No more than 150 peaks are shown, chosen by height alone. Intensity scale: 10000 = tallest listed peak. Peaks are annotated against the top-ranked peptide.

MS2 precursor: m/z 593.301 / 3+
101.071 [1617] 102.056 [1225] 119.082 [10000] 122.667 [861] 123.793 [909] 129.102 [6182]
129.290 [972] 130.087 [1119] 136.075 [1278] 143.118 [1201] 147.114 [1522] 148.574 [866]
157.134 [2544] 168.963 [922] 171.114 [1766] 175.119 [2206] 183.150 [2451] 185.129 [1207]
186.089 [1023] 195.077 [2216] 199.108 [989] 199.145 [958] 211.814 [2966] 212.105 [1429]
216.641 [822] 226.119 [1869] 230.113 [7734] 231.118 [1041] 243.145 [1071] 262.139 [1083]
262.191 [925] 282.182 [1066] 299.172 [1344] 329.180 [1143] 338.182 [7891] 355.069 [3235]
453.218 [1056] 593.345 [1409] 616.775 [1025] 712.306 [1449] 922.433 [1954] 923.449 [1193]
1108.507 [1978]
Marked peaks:
- y(1)+, 175.119
- y(2)+, 338.182
- y(3)+, 453.218
- y(5)+, 712.306
- y(7)+, 922.433
- y(9)+, 1108.507
- b(2)+, 230.113
- b(3)+, 329.180
- b(2)-H2O+, 212.105
- imm(Q), 101.071
- imm(E), 102.056
- imm(Y), 136.075
- b(2)+ M+1, 231.118
Best hit: TQVVNKGEPIQMDYR
Chance of being right: 99%
Mods: none
Theoretical neutral mass: 1776.8829 Da
Cleavages seen: 8 of 14
Protein match: ABC transporter substrate-binding protein (ttg2D, Q0K680)
Location: 139-153
Protein's organism: Cupriavidus necator
Measured neutral mass: 1776.881 Da

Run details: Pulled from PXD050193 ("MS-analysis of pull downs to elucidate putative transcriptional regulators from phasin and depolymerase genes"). The sample originates from Cupriavidus necator H16. Biotinylated promoter DNA on streptavidin magnetic beads pulled down proteins from French-press lysates. Eluates were separated by SDS-PAGE, then in-gel reduced, alkylated and trypsin-digested, and desalted on C18 StageTips. Analysis used a 50 cm C18 nanoLC column on a Q Exactive HF, DDA top10 HCD. Recorded for this sample: strain: Re2058/pCB113 (derived from H16); material: promoter pull-down eluate from crude protein extract; medium: mineral salts medium with canola oil and urea; treatment: promoter DNA pull-down. Enzyme used for proteolysis: trypsin. Spectrometer: Q Exactive HF. The peak lists were processed by MaxQuant, which moves fragments of known charge to their 1+ m/z.